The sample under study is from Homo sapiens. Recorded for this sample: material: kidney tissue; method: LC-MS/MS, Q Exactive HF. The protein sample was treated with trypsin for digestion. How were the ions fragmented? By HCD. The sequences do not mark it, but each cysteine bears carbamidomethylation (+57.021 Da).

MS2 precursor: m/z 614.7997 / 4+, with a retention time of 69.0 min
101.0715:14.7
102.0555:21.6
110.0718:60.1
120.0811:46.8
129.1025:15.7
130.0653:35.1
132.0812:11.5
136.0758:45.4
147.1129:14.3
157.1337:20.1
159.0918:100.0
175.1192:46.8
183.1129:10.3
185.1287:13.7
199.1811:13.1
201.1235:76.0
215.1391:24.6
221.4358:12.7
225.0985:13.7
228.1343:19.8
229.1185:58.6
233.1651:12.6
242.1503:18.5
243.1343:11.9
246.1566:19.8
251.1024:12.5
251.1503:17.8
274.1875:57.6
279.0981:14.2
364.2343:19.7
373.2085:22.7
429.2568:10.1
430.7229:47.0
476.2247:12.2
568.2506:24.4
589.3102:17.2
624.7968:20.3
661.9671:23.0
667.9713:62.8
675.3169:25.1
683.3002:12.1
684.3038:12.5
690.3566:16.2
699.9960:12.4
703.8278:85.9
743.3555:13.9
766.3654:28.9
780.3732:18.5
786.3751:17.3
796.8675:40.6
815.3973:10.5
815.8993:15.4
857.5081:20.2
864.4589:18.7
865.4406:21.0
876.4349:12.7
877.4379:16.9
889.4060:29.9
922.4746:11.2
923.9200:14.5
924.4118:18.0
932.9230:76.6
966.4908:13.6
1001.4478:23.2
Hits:
  VEILHSGQWGTICDDRWEVR: 99%
Calculated mass: 2455.1703 Da | Intensity explained: 64% | Bonds covered: 15 of 19
Labelled peaks: immonium Q at 101.0715, immonium E at 102.0555, immonium H at 110.0718, immonium W at 159.0918, y1 at 175.1192, a2 at 201.1235, TI internal at 215.1391, HS internal at 225.0985, b2 at 229.1185, EI internal at 243.1343, LH internal at 251.1503, y2 at 274.1875, ILH internal at 364.2343, y5²⁺ at 373.2085, y6²⁺ at 430.7229, y8²⁺ at 568.2506, y4 at 589.3102, y9²⁺ at 624.7968, y16³⁺ at 667.9713, y10²⁺ at 675.3169, y11²⁺ at 703.8278, y18³⁺ at 743.3555, y19³⁺ at 786.3751, y12²⁺ at 796.8675, b8 at 864.4589, y14²⁺ at 889.4060, y15-H2O²⁺ at 923.9200, y15-NH3²⁺ at 924.4118, y15²⁺ at 932.9230, y16²⁺ at 1001.4478